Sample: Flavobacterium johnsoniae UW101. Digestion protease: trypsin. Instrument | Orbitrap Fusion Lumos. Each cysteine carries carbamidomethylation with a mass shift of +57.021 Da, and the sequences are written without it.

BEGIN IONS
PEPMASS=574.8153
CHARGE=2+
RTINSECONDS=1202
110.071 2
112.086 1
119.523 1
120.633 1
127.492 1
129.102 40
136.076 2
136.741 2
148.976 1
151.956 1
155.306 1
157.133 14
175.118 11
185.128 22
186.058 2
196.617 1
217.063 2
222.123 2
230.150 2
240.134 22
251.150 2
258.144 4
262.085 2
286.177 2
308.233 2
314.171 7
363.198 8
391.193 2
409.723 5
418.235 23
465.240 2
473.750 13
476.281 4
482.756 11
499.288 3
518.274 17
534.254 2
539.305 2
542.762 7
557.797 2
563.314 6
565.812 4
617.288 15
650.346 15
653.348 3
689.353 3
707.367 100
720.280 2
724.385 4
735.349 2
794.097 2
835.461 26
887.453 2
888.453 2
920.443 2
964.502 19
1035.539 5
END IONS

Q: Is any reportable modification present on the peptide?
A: No, none to report.

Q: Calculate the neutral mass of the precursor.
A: A neutral mass of 1147.616 Da follows from (m/z − 1.00728) × 2.

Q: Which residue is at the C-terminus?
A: R, that is, arginine.

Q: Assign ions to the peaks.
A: [(175.118, "y1"), (363.198, "y3"), (476.281, "y4"), (563.314, "y5"), (650.346, "y6"), (707.367, "y7"), (835.461, "y8"), (418.235, "y8²⁺"), (964.502, "y9"), (482.756, "y9²⁺"), (1035.539, "y10"), (518.274, "y10²⁺"), (185.128, "b2"), (314.171, "b3"), (499.288, "b5"), (689.353, "y7-H2O"), (409.723, "y8-NH3²⁺"), (473.750, "y9-H2O²⁺"), (157.133, "a2"), (286.177, "a3"), (565.812, "prec-H2O²⁺"), (230.150, "internal EK-CO"), (240.134, "internal EK-H2O"), (258.144, "internal EK"), (112.086, "imm(R-NH3)")]

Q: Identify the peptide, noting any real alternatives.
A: LAEKGSSISTR
P(correct): 99%
Other contenders: -

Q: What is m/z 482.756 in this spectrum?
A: The peak at m/z 482.756 is assigned to y9²⁺, which represents the last 9 residues (EKGSSISTR), charge 2+.

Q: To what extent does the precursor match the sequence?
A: m/z calculated: 574.8171. Resulting error: -3.2 ppm.

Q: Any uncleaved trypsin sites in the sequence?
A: 1 skipped, after K4.